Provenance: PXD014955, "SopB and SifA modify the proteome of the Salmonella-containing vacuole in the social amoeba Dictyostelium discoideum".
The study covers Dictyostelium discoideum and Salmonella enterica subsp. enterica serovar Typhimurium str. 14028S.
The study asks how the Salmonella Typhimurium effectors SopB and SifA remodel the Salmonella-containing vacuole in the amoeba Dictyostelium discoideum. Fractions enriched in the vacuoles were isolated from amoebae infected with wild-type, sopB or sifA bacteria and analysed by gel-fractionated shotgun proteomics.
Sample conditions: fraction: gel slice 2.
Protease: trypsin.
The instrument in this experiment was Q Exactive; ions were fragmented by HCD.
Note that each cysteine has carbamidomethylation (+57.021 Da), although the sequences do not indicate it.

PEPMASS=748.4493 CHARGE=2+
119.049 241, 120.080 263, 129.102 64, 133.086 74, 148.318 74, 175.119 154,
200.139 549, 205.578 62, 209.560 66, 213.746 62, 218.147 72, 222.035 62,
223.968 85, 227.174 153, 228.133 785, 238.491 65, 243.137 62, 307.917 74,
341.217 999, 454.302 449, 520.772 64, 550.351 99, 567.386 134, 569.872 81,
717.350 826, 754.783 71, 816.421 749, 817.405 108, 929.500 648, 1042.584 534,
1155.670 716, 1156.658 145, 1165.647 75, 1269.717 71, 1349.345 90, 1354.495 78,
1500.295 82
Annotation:
* 175.12 = y1
* 717.35 = y6
* 816.42 = y7
* 929.50 = y8
* 1042.58 = y9
* 1155.67 = y10
* 228.13 = b2
* 341.22 = b3
* 454.30 = b4
* 567.39 = b5
* 200.14 = a2
* 227.17 = internal LI
Interpretation: NLILLLVGNELER [99%]
Modifications: none; Precursor error: +4.7 ppm; Share of listed intensity explained: 75%; Bonds covered: 7 of 12; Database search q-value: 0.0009; Protein: 1-phosphatidylinositol 4-kinase (DDB_G0277537, Q54ZN9); Protein's organism: Dictyostelium discoideum; Precursor neutral mass: 1494.884 Da; Order not shown by the fragments: N1-L2, G8-E12